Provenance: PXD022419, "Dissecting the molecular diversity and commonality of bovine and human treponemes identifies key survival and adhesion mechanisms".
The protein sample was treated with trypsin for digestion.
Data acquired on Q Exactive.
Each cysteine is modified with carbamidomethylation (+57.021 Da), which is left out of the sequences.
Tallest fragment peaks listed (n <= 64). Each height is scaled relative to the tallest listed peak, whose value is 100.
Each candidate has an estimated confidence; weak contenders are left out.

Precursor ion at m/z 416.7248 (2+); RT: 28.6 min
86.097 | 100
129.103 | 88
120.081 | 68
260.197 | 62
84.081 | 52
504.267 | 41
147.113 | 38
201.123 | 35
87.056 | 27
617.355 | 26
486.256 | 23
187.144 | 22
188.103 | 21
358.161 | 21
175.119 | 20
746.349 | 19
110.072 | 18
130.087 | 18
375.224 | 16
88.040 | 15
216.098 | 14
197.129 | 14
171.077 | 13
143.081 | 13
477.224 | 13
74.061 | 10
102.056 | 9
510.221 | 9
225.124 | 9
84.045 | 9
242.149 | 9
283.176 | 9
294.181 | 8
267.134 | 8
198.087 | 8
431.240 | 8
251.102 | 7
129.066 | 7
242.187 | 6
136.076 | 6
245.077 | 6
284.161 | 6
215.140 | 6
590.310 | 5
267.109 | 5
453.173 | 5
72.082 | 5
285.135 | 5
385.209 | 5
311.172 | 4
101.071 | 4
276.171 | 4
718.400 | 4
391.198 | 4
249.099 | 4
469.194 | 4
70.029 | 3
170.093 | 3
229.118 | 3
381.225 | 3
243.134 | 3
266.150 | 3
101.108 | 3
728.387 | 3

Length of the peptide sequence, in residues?
It has 7 residues.

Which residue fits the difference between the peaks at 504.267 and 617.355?
Difference 113.088, in line with leucine or isoleucine (L/I) (residue mass 113.084).

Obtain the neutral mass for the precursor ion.
With 1.00728 as the proton mass, (m/z − 1.00728) × 2 = 831.435 Da.

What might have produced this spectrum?
NTIEDLK
Probability correct: 0.99

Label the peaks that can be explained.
{"y1 +K": 147.11, "y2 +L": 260.20, "y3 +D": 375.22, "y4 +E": 504.27, "y5 +I": 617.36, "y6 +T": 718.40, "b2 +NT": 216.10, "y1-18": 129.10, "y1-17": 130.09, "y2-18": 242.19, "y4-18": 486.26, "b2-18": 198.09, "b3-18": 311.17, "a1": 87.06, "a2": 188.10, "IED internal": 358.16, "T immonium": 74.06, "E-18 immonium": 84.05, "K-17 immonium": 84.08, "L/I immonium": 86.10, "D immonium": 88.04, "K immonium": 101.11, "E immonium": 102.06}

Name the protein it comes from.
Selenium metabolism protein YedF (yedF, A0A0B7GUF4, Treponema phagedenis), residues 140 to 146.

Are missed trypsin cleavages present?
Missed sites: 0.

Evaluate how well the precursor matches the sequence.
A theoretical m/z of 416.7242 puts the error at +1.5 ppm.

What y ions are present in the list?
y1, y2, y3, y4, y5 and y6.